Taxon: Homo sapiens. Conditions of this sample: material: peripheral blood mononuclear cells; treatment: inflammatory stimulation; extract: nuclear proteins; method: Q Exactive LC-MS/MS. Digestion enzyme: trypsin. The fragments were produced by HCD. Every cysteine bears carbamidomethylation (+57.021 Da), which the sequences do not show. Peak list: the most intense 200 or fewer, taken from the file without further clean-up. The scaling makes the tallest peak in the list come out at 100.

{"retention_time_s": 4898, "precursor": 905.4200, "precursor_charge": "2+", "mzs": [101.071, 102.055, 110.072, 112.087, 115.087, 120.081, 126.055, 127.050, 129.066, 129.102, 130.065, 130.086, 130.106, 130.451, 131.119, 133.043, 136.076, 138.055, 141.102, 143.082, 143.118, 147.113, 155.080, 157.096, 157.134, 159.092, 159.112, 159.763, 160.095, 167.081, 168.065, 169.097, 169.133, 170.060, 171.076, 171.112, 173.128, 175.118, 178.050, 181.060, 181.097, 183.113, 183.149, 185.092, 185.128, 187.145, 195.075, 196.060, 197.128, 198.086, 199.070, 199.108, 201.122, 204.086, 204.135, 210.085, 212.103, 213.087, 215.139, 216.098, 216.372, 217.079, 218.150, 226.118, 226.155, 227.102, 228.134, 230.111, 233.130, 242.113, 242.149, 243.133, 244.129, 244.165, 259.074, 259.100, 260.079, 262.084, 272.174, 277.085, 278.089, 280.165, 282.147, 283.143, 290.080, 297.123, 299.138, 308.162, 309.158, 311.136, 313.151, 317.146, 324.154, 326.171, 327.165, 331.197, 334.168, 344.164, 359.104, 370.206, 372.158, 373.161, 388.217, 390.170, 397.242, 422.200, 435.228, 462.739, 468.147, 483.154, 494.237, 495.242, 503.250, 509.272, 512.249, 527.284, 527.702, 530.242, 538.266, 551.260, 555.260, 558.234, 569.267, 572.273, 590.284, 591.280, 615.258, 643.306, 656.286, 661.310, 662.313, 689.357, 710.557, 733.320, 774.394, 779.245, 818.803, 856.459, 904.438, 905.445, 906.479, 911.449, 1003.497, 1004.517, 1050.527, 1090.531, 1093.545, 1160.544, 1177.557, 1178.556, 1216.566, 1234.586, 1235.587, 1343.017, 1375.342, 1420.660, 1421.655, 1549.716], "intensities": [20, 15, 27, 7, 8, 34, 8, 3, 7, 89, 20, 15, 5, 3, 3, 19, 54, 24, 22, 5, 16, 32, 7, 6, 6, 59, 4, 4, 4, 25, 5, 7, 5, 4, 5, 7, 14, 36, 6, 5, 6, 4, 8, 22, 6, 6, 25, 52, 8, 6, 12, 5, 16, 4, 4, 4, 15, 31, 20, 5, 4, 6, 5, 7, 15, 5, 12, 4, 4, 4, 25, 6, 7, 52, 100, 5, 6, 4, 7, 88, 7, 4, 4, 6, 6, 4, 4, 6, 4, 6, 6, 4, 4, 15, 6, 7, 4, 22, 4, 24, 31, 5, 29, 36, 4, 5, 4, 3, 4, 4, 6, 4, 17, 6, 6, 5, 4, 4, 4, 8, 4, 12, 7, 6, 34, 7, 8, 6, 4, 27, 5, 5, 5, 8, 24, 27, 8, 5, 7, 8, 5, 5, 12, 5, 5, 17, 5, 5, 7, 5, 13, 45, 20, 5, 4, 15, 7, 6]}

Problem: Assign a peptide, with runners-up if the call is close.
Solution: EM(+15.99)LWGSSTQLASDGSPK
Estimated confidence: 0.99

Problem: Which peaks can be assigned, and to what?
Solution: 259.074 b2-H2O+ | 129.102 y1-H2O+ | 277.085 b2+ | 159.092 immonium W | 244.165 y2+ | 1234.586 y13+ | 390.170 b3+ | 590.284 y6+ | 147.113 y1+ | 213.087 b2-CH4SO+ | 372.158 b3-H2O+ | 388.217 y4+ | 661.310 y7+ | 242.149 int(QL) | 167.081 int(SP-H2O) | 370.206 y4-H2O+ | 774.394 y8+ | 185.092 int(SP) | 1235.587 y13+ iso1 | 101.071 immonium Q | 503.250 y5+ | 1090.531 y11+ | 102.055 a1+ | 226.155 y2-H2O+ | 326.171 b3-CH4SO+ | 212.103 int(TQ-H2O) | 130.086 y1-NH3+ | 1420.660 y14+ | 1216.566 y13-H2O+ | 1003.497 y10+ | 558.234 b4-H2O+ | 615.258 b5-H2O+ | 1177.557 y12+ | 569.267 b5-CH4SO+ | 1421.655 y14+ iso1 | 278.089 b2+ iso1 | 331.197 y3+ | 512.249 b4-CH4SO+ | 572.273 y6-H2O+ | 260.079 b2-H2O+ iso1 | 643.306 y7-H2O+ | 185.128 int(LA) | 157.096 int(SP-CO) | 157.134 int(LA-CO) | 1178.556 y12+ iso1 | 662.313 y7+ iso1 | 373.161 b3-H2O+ iso1 | 130.106 y1-H2O+ iso1 | 1160.544 y12-NH3+ | 230.111 int(TQ) | 242.113 int(GSP) | 160.095 immonium W iso1 | 317.146 int(STQ)

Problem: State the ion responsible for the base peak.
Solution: It is b2-H2O+ at m/z 259.074: the first 2 residues (EM), charge 1+ after loss of water.